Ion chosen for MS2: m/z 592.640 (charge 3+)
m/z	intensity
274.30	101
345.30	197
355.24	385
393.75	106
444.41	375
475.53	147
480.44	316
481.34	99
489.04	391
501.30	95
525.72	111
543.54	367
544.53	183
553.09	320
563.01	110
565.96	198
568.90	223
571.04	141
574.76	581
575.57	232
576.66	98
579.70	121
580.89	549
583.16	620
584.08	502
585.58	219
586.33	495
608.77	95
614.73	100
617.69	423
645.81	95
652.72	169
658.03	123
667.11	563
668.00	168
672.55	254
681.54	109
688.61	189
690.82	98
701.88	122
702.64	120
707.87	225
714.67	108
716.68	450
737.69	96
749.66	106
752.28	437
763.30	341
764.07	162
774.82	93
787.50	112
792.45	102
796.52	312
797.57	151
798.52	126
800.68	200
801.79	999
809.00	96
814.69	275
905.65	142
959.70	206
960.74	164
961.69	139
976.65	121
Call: FHTVAYDAAQEVVAVR
ID confidence: 99%
Mods: none
Calculated monoisotopic mass: 1774.9002 Da
Bond coverage: 8 of 15
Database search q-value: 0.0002
Residues whose order the peaks leave open: F1-A8
Peak identities: 274.30 y2 +VR, 345.30 y3 +A, 444.41 y4 +V, 543.54 y5 +V, 672.55 y6 +E, 800.68 y7 +Q, 905.65 b8, 976.65 b9 +A, 489.04 b9²⁺, 553.09 b10²⁺ +Q, 617.69 b11²⁺ +E, 667.11 b12²⁺ +V, 716.68 b13²⁺ +V, 752.28 b14²⁺ +A, 801.79 b15²⁺ +V

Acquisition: Taxonomy: Selaginella moellendorffii. Experimental condition: run type: fraction series; material: green tissue; extract: native protein extract, size exclusion chromatography; fraction: SEC fraction 12. Proteolysis was carried out with trypsin. The mass spectrometer used for acquisition was Orbitrap Fusion Lumos. Fragment m/z values are accurate only to about 0.5.